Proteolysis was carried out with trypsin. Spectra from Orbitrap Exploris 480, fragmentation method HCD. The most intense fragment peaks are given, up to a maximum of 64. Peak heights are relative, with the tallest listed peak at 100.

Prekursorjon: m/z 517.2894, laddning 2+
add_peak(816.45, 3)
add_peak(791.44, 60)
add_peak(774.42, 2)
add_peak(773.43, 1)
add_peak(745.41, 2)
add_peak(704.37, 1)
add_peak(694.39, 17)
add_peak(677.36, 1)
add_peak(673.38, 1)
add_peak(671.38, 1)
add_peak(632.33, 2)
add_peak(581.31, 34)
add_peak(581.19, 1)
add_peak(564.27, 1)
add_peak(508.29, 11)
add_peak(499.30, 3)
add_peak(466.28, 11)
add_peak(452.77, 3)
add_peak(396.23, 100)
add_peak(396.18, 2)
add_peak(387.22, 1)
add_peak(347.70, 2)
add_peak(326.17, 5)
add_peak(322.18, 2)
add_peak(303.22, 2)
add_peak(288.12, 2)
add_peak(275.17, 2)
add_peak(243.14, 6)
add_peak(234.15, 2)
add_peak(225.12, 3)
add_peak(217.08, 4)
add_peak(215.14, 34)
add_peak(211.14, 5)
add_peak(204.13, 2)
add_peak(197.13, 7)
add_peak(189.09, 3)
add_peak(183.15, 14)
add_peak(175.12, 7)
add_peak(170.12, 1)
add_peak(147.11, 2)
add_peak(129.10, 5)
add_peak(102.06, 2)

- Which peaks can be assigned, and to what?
  175.12,y1
303.22,y2
466.28,y3
581.31,y4
694.39,y5
347.70,y5++
791.44,y6
396.23,y6++
452.77,y7++
243.14,b2
677.36,y5-NH3
773.43,y6-H2O
774.42,y6-NH3
387.22,y6-H2O++
225.12,b2-H2O
322.18,b3-H2O
102.06,a1
215.14,a2
508.29,parent-H2O++
183.15,internal LP-CO
211.14,internal LP
326.17,internal PID

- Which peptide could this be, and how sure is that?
  ELPIDYKR (high, 99%)

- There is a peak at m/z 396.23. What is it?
  At m/z 396.23 the ion is y6++, which denotes the last 6 residues (PIDYKR), charge 2+.

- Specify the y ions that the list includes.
  y1, y2, y3, y4, y5, y6 and y7.

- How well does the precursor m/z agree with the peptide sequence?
  Computed m/z 517.2875, giving +3.7 ppm error.

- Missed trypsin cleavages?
  1 (after K7).